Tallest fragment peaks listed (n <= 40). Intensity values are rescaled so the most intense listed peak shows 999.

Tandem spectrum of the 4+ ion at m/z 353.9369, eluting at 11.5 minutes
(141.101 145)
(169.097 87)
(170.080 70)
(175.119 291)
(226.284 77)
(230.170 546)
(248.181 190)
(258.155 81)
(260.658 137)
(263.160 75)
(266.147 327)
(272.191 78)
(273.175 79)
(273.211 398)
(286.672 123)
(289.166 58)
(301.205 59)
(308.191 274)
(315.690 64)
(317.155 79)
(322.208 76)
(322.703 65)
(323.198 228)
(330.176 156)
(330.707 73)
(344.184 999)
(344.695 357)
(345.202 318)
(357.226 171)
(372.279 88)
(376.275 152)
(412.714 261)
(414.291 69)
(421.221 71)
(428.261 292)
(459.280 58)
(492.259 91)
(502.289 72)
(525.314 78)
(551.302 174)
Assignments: y1 175.119, y3 421.221, y4 492.259, b3++ 286.672, b4++ 344.184, b5++ 412.714, y2-CH4SO 258.155, y3-CH4SO 357.226, y4-CH4SO 428.261, y5-CH4SO 525.314, tag ion 230.170
Leading candidate: [TMT6plex]-RGEDHPAVM[Oxidation]R (high)
Modified residues: a TMT 6/10/11-plex tag on the N-terminus and oxidation on M9; Formula: C55[13C]4H98N19[15N]O18S; Calculated mass: 1411.7193 Da; Precursor error: -0.6 ppm; Bond coverage: 6 of 9; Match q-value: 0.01; Taxon: Homo sapiens; Observed mass: 1411.718 Da; Order not shown by the fragments: R1-E3, V8-M9

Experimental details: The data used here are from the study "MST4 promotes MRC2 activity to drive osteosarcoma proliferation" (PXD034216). Species sampled: Homo sapiens. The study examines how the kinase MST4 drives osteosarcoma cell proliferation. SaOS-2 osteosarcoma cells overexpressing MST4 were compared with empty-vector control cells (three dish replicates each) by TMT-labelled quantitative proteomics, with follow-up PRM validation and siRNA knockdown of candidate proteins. Sample details: strain: SaOS-2; material: osteosarcoma cells; tmt mix: MST4 overexpression and empty vector control, three replicates each. Digest: trypsin. Fragmentation by HCD; spectra measured on Orbitrap Fusion.